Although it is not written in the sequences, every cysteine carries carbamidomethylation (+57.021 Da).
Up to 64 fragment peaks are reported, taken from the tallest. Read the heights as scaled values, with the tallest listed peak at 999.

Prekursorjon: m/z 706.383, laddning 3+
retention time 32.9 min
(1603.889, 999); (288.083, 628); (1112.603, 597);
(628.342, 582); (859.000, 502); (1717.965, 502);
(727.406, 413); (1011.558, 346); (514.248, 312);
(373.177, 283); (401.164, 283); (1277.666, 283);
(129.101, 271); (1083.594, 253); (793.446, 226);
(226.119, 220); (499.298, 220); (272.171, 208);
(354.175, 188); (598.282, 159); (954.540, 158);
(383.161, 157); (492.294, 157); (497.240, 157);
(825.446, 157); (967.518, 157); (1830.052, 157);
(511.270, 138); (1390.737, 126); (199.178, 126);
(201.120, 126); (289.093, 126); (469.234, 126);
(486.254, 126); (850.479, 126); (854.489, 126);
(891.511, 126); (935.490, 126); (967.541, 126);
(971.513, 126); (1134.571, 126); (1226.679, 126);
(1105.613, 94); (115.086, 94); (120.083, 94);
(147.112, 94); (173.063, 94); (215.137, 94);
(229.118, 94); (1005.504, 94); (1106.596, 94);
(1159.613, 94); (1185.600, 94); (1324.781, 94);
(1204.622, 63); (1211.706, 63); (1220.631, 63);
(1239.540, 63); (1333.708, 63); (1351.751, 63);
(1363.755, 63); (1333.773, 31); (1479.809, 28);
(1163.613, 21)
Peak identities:
m/z 272.171: y(2) +PR
m/z 499.298: y(4) +NI
m/z 628.342: y(5) +E
m/z 727.406: y(6) +V
m/z 954.540: y(9) +GGL
m/z 1011.558: y(10) +G
m/z 1112.603: y(11) +T
m/z 1603.889: y(16)
m/z 859.000: y(17)(2+) +L
m/z 1830.052: y(18) +L
m/z 288.083: b(3) +DGD
m/z 401.164: b(4) +L
m/z 514.248: b(5) +L
m/z 1106.596: b(11)
m/z 1163.613: b(12) +G
m/z 1220.631: b(13) +G
m/z 1277.666: b(14) +G
m/z 1390.737: b(15) +L
m/z 793.446: y(16)-18(2+)
m/z 850.479: y(17)-17(2+)
m/z 383.161: b(4)-18
m/z 486.254: a(5)
m/z 215.137: internal-IT
m/z 229.118: internal-DL
Ranked matches:
1. DGDLLGLAHITGGGLVENIPR (prob. 99%)
Mods: none
Molecular formula: C92H153N27O30
Calculated monoisotopic mass: 2116.1277 Da
Matched intensity: 56%
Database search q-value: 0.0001
Residues whose order the peaks leave open: D1-D3, G6-I10, N18-I19, P20-R21

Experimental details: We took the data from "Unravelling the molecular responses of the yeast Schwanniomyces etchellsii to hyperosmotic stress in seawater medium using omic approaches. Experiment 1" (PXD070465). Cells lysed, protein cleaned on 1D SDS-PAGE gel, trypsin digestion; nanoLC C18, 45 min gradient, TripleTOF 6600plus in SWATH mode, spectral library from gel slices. Sample conditions: organism: Schwanniomyces etchellsii; strain: CECT 11406; material: yeast cells. Protein digestion was performed with trypsin. MS used: TripleTOF 6600+.